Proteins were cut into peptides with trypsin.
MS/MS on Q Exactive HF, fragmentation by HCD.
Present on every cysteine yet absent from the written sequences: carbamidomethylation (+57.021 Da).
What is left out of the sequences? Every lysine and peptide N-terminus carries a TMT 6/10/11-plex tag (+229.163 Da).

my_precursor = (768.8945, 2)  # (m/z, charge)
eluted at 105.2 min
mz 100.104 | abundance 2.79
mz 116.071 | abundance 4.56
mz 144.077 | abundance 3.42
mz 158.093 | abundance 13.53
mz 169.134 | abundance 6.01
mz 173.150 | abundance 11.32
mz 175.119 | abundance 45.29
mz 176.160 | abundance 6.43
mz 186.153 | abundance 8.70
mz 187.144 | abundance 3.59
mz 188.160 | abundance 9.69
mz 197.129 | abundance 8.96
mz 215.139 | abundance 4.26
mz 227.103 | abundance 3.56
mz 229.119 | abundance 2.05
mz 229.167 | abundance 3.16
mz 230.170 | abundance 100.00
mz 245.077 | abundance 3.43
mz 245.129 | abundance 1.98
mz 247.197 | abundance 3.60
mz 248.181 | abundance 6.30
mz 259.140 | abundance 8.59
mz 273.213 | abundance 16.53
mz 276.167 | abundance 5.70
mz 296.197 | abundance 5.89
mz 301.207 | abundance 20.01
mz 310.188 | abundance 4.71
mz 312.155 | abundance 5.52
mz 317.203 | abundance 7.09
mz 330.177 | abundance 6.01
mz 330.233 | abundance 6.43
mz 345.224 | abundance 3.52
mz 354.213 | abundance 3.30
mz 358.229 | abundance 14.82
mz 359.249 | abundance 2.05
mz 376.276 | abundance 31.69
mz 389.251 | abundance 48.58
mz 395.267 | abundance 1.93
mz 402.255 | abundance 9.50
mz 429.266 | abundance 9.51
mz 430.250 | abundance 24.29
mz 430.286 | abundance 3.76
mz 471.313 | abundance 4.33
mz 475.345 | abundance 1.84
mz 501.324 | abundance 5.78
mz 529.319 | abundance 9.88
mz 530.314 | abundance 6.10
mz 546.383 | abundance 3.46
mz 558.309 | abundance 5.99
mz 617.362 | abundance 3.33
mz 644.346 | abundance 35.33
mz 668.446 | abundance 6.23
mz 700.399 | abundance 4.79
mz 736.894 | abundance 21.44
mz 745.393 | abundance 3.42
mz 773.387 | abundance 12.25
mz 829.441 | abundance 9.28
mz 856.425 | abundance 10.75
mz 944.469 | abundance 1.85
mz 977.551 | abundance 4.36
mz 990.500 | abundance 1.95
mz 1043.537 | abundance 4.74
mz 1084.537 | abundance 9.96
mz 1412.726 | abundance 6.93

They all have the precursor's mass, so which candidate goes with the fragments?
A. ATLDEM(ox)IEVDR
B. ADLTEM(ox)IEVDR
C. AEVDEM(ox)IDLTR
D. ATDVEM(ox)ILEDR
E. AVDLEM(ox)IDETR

Answer: C (AEVDEM(ox)IDLTR).

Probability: 0.99
Fragment matches:
  175.119 y(1)
  276.167 y(2)
  389.251 y(3)
  617.362 y(5)
  301.207 b(1)
  430.250 b(2)
  529.319 b(3)
  644.346 b(4)
  773.387 b(5)
  158.093 y(1)-17
  259.140 y(2)-17
  700.399 y(6)-64
  829.441 y(7)-64
  944.469 y(8)-64
  1043.537 y(9)-64
  856.425 b(6)-64
  1084.537 b(8)-64
  273.213 a(1)
  402.255 a(2)
  501.324 a(3)
  745.393 a(5)
  736.894 p-64^2
  230.170 whole tag